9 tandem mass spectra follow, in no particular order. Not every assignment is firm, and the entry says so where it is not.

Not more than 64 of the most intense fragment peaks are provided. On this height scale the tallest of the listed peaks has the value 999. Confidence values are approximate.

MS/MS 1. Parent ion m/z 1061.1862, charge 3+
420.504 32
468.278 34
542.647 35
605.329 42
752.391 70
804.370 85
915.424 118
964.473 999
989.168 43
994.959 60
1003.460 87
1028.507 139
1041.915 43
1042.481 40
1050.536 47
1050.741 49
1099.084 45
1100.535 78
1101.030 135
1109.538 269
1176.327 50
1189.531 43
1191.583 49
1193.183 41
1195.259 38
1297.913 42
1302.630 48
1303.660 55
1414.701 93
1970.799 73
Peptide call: MAQLGEEGVLC(cam)LLSDSTNSLVPDFTLSER (confidence 60%); something else (confidence 40%)
Identified fragments:
964.473 y8
1028.507 b10
915.424 b9
1414.701 b13
752.391 y6
605.329 y5

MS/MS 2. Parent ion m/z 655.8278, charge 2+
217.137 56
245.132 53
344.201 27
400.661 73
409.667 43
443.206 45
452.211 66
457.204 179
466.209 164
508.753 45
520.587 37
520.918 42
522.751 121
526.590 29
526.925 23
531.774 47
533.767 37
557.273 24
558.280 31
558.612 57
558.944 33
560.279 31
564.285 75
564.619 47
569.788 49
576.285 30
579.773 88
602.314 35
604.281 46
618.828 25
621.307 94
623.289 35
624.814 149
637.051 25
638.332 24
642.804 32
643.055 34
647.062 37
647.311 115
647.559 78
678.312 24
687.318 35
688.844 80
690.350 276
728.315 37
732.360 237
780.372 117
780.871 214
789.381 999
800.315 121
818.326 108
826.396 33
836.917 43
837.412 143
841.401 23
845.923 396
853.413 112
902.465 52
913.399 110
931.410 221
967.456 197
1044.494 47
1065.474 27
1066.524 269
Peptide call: MIVNYPTMDVK (confidence 99%)
Identified fragments:
690.350 y6
1066.524 y9
967.456 y8
647.311 parent-17^2
853.413 y7
621.307 b5
217.137 a2
245.132 b2
604.281 b5-17
533.767 y9^2
344.201 b3
1065.474 b9

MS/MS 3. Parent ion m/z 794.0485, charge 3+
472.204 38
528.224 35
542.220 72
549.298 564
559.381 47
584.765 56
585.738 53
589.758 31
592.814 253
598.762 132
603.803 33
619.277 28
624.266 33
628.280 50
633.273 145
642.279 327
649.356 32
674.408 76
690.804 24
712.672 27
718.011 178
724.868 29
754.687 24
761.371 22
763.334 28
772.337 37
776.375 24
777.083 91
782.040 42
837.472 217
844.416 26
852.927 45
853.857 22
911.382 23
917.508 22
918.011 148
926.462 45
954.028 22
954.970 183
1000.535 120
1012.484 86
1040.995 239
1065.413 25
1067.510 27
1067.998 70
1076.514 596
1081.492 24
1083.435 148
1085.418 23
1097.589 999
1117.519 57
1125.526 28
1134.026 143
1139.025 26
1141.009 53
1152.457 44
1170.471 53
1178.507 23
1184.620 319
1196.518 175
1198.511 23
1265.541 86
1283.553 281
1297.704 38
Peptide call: LDAGDGFQGAEISPYYDSLLVK with a sodium ion in place of a proton (+21.982 Da); the site is not settled (confidence 90%)
Identified fragments:
1097.589 y9
1076.514 y20^2
549.298 y9^2
1184.620 y10
1283.553 b13
592.814 y10^2
1040.995 y19^2
837.472 y7
954.970 y17^2
718.011 y20^3
1196.518 b12
1083.435 b11
1134.026 y21^2
1000.535 y8
1265.541 b13-18
1012.484 y18^2
674.408 y6
1067.998 y20-17^2
559.381 y5
926.462 y16^2
852.927 y15^2
472.204 b5
1297.704 y11
649.356 y11^2
724.868 y12^2
1067.510 y20-18^2
844.416 y15-17^2
1178.507 b12-18

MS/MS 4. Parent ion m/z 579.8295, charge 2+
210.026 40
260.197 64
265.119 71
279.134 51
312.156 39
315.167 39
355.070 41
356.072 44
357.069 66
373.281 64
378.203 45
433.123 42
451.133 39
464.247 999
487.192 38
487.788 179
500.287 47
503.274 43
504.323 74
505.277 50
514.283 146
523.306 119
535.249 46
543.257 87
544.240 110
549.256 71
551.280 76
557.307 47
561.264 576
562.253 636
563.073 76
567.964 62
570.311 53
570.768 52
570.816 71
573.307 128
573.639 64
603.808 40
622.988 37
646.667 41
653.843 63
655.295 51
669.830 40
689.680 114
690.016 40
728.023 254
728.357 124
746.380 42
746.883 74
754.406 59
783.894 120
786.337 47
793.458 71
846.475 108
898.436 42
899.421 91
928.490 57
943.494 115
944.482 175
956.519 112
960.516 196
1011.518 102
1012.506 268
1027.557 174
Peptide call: VVSLLHGSYAL (confidence 60%); something else (confidence 40%)
Identified fragments:
960.516 y9
1027.557 b10
514.283 b10^2
956.519 b9
793.458 b8
505.277 b10-18^2

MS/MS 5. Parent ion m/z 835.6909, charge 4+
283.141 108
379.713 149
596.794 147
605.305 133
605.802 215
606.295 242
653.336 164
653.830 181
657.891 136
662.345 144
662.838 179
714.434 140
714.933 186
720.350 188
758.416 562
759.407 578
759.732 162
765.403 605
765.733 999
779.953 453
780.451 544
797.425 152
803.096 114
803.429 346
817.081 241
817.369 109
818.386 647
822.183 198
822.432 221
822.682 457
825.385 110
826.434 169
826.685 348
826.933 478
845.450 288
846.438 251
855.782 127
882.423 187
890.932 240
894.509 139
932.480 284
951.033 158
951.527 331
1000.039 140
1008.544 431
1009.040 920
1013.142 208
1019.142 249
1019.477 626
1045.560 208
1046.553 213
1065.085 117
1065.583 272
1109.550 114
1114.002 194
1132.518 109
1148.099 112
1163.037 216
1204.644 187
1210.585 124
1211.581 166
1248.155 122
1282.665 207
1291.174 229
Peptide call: no peptide assigned

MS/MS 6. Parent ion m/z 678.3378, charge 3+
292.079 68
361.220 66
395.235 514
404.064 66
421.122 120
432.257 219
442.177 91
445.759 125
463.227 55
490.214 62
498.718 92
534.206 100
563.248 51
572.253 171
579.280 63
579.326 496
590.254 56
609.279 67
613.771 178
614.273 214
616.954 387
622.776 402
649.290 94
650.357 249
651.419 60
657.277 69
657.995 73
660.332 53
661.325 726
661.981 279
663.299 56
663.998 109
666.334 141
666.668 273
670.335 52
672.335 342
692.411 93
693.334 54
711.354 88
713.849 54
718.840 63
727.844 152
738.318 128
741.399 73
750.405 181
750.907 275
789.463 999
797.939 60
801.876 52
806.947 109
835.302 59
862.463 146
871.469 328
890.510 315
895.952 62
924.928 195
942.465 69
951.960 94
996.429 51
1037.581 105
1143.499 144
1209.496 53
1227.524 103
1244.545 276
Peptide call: C(cam)MEIPHDLFTPIFAVSR (confidence 99%)
Identified fragments:
789.463 y7
395.235 y7^2
579.326 y5
622.776 b10^2
672.335 parent-18^3
871.469 y15^2
890.510 y8
1244.545 b10
750.907 y13^2 M+1
432.257 y4
614.273 b10-18^2 M+1
750.405 y13^2
613.771 b10-18^2
572.253 b9^2
727.844 b12^2
862.463 y15-18^2
1143.499 b9
445.759 y8^2
421.122 b3
806.947 y14^2
1037.581 y9
534.206 b4
692.411 y6
498.718 b8^2
442.177 b7^2
741.399 y13-18^2
292.079 b2
361.220 y3
718.840 b12-18^2
797.939 y14-18^2
563.248 b9-18^2
996.429 b8

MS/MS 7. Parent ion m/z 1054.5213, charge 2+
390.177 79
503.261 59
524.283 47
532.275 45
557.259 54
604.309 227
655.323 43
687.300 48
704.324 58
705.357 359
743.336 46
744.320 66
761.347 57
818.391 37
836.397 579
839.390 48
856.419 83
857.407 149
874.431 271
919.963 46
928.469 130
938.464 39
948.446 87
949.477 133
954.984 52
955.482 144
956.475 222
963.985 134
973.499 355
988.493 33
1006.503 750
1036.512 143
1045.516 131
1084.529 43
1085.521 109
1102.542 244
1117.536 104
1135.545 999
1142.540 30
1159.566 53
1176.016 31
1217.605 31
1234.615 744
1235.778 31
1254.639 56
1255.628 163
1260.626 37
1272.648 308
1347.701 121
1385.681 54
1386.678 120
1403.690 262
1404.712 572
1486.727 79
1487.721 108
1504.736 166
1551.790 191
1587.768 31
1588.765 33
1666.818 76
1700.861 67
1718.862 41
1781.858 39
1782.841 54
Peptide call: VLNDDFGLVEGLMTTIHAY (confidence 99%)
Identified fragments:
1135.545 y10
1006.503 y9
1234.615 y11
836.397 y7
1404.712 y13
705.357 y6
973.499 b9
1272.648 b12
874.431 b8
1403.690 b13
1102.542 b10
604.309 y5
956.475 b9-17
1551.790 y14
1504.736 b14
1255.628 b12-17
857.407 b8-17
955.482 b9-18
963.985 b18^2
949.477 y8
1045.516 parent-18^2
928.469 b17^2
1347.701 y12
1085.521 b10-17
1487.721 b14-17
1117.536 y10-18
948.446 y17^2
856.419 b8-18
1486.727 b14-18
390.177 y3
1666.818 y15
1700.861 b16-18
744.320 b7-17
503.261 y4
704.324 b6
761.347 b7
1254.639 b12-18
557.259 b5
1385.681 b13-18
1159.566 b11
954.984 b18-18^2
687.300 b6-17
743.336 b7-18
1084.529 b10-18
1718.862 b16
1781.858 y16
818.391 y7-18
1588.765 b15-17
988.493 y9-18
1587.768 b15-18
1142.540 b11-17

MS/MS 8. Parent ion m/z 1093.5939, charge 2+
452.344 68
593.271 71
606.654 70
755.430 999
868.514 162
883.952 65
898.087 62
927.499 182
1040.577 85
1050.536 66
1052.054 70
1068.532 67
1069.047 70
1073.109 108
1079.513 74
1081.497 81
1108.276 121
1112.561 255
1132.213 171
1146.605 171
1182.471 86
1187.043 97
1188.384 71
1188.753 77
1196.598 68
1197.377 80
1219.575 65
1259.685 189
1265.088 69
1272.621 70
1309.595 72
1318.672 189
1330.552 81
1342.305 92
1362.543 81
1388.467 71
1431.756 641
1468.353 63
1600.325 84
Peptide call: GVQLMLDAVIDYLPSPLDVK (confidence 60%); something else (confidence 40%)
Identified fragments:
755.430 y7
1431.756 b13
1318.672 b12
1259.685 y11
927.499 b9
1146.605 y10
868.514 y8
1040.577 b10

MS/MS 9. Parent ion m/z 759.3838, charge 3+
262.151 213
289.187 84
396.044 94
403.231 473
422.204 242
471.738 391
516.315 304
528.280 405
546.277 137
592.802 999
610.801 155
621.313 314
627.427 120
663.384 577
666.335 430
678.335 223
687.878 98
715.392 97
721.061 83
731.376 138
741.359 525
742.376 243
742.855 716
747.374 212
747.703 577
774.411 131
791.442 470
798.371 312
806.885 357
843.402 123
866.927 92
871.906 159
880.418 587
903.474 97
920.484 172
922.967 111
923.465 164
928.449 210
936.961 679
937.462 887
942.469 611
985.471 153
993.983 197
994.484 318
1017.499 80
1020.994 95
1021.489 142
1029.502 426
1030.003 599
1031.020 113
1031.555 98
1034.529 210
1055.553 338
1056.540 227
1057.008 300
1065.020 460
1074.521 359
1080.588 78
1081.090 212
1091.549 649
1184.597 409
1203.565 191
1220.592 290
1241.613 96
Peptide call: LEERHIPSEYTERLM(ox)EVK via the M+1 peak (confidence 55%); something else (confidence 45%)
Identified fragments:
592.802 y9^2
742.855 b12^2
1091.549 b9
791.442 y6
1065.020 b17^2
1184.597 y9
528.280 b4
1074.521 b9-17
678.335 b11^2
920.484 y7
546.277 b9^2
774.411 y6-17

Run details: Sampled organism(s): Staphylococcus aureus. Sample conditions: strain: USA300 JE2; material: cells; medium: tryptic soy agar with 100 mM MgCl2; time: 24 h growth; extract: streptavidin enrichment of probe-labelled proteins. The protease here was trypsin. Instrument: LTQ Orbitrap, CID.